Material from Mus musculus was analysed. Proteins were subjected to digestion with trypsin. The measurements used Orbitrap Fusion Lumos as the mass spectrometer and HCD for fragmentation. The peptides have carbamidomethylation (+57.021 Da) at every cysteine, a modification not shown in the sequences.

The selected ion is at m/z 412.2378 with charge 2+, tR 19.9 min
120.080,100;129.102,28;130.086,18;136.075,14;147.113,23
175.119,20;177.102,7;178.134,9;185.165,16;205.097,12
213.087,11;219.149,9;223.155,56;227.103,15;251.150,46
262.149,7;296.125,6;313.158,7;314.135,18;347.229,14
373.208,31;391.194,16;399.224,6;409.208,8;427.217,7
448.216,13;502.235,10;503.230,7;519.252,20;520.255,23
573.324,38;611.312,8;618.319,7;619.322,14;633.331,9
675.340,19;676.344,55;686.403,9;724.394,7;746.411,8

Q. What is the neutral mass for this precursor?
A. It comes to 822.461 Da, via (m/z − 1.00728) × 2.

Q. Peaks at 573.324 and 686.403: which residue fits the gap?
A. Measured gap 113.079 versus residue mass 113.084: a match to leucine or isoleucine (L/I).

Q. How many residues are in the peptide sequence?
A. Length: 7 residues.

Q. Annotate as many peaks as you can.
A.
129.102: y1-H2O+
130.086: y1-NH3+
147.113: y1+
223.155: a2+
251.150: b2+
296.125: int PES-H2O
314.135: int PES
347.229: y3+
427.217: int LPES
573.324: y5+
686.403: y6+

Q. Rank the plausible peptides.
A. HLPESLK, very strong, 99%

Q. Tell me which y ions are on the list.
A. y1, y3, y5 and y6.